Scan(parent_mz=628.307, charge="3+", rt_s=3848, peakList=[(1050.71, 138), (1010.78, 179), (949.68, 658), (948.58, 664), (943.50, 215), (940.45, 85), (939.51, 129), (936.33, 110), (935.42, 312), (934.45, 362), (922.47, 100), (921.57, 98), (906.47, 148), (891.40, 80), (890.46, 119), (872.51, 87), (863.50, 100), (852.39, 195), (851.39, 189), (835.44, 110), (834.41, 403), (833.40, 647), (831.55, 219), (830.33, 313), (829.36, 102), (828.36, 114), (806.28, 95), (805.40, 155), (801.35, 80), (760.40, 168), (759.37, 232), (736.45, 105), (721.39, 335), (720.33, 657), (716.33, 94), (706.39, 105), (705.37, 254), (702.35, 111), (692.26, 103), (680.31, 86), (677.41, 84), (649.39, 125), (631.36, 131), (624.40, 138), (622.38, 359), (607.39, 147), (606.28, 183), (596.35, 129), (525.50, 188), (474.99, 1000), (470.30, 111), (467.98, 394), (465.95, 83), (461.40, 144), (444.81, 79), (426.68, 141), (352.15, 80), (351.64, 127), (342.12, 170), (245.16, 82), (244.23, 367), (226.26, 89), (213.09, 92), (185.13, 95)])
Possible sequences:
  ADLAAQYTTIGRM[+15.9949]DQGR (low, 50%)
Measured neutral mass: 1881.899 Da
Peak annotations: 342.12 (y3-H2O) | 467.98 (b9++) | 474.99 (y8++ or y4) | 525.50 (y9++) | 631.36 (b12++) | 716.33 (b7-NH3) | 906.47 (y16++) | 948.58 (y8)

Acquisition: The sample material stems from Mus musculus. Sample conditions: material: oncogene-expressing (E1A, HRas G12V) mouse embryonic fibroblasts; genotype: control shRNA (Renilla); medium: DMEM with 10% FBS. Proteolytic enzyme: trypsin. Data were collected with HCD fragmentation on Orbitrap Eclipse. Low-resolution MS/MS; allow 0.5 m/z on fragment masses.